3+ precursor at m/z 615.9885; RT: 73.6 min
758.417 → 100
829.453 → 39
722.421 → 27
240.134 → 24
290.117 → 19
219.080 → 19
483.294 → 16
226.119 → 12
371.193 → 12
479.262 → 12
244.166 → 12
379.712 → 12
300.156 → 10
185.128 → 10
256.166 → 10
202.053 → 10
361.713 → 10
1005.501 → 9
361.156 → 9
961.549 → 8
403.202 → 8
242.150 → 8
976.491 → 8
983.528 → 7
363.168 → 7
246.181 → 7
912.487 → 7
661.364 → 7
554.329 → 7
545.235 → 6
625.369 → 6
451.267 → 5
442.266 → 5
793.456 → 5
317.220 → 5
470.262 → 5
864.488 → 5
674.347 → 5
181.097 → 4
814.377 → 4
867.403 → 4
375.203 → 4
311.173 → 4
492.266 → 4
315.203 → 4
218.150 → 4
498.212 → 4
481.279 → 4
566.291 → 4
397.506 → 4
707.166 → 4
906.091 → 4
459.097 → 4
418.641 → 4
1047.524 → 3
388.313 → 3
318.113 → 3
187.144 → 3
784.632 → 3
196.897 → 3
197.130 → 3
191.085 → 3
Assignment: AM(ox)TPQPTAAPAAPAAPAAPK
Certainty: secure
Modifications: oxidation on M2; Calculated mass: 1844.9455 Da; Mass error: -1.0 ppm; Bond coverage: 12 of 19; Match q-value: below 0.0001; Precursor neutral mass: 1844.944 Da; Order not shown by the fragments: A1-M2, T3-Q5, P6-A8, P16-A17, P19-K20
Peak labels:
- 722.421: y8
- 240.134: internal-AAP
- 219.080: b2
- 483.294: y5
- 479.262: internal-PAAPAA
- 244.166: y2
- 361.713: y8^2+
- 961.549: y11
- 242.150: y5^2+
- 554.329: y6
- 545.235: b5
- 625.369: y7
- 793.456: y9
- 864.488: y10
- 814.377: b8
- 867.403: b9-H2O
- 311.173: internal-AAPA
- 315.203: y3
- 481.279: y11^2+
- 566.291: internal-PQPTAA
- 191.085: a2
Probable co-eluting peptide: IAAM(ox)APGSSAAIR [z=2] - b2 185.128, b3 256.166, b4 403.202, y7 661.364, y8 758.417, y9 829.453, y10 976.491, y11 1047.524

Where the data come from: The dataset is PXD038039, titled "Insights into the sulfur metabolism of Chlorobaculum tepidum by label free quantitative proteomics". Sample source (organism): Chlorobaculum tepidum TLS. Sample conditions: material: whole cell lysate; time: 40 hours post incubation. Cleaved with trypsin. The spectra were recorded with HCD fragmentation.